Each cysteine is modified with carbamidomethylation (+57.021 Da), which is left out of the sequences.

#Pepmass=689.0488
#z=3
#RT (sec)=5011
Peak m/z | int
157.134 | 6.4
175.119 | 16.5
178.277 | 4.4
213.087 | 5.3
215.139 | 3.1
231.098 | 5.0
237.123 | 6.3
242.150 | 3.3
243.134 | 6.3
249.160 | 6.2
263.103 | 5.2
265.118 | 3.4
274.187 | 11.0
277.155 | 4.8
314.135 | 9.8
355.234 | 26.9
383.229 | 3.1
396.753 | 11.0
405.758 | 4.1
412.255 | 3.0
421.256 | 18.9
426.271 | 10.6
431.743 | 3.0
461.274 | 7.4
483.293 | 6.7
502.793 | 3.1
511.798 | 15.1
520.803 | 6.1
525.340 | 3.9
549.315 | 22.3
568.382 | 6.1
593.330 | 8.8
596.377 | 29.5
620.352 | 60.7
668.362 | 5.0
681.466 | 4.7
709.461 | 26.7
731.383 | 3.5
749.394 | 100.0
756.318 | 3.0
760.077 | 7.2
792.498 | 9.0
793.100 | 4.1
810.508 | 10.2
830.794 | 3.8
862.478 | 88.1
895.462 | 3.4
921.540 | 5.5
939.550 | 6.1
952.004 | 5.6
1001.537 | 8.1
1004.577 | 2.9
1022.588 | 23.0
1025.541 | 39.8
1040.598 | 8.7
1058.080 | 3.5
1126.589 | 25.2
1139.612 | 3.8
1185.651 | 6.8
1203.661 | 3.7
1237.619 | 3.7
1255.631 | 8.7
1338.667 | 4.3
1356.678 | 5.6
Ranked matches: {"ALK(ac)AGLLTETYLEAQFVR": "low", "(ac)-ALKAGLLTETYLEAQFVR": "very low"}
Measured neutral mass: 2064.125 Da
Fragment matches (first sequence): 175.119 y1 | 274.187 y2 | 421.256 y3 | 549.315 y4 | 620.352 y5 | 749.394 y6 | 862.478 y7 | 431.743 y7²⁺ | 1025.541 y8 | 1126.589 y9 | 1255.631 y10 | 1356.678 y11 | 355.234 b3 | 426.271 b4 | 483.293 b5 | 242.150 b5²⁺ | 596.377 b6 | 709.461 b7 | 810.508 b8 | 405.758 b8²⁺ | 939.550 b9 | 1040.598 b10 | 520.803 b10²⁺ | 1203.661 b11 | 731.383 y6-H2O | 1237.619 y10-H2O | 1338.667 y11-H2O | 792.498 b8-H2O | 396.753 b8-H2O²⁺ | 921.540 b9-H2O | 461.274 b9-H2O²⁺ | 1022.588 b10-H2O | 511.798 b10-H2O²⁺ | 1185.651 b11-H2O | 593.330 b11-H2O²⁺ | 157.134 a2 | 568.382 a6 | 681.466 a7 | 213.087 internal TE-H2O | 215.139 internal LT | 231.098 internal TE | 237.123 internal TY-CO | 243.134 internal LE | 249.160 internal YL-CO | 265.118 internal TY | 277.155 internal YL | 412.255 internal LK(ac)AG

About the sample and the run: Organism: Saccharomyces cerevisiae. Recorded for this sample: run type: fraction series; material: purified MCM2-7 double hexamer-Sld3/Sld7 protein complex; treatment: BS3 crosslinking; dose: 5 mM BS3; extract: tryptic peptides, size exclusion enriched crosslinked peptides; fraction: SEC fraction 8. The proteins underwent trypsin digestion. Acquisition instrument: Orbitrap Fusion Lumos.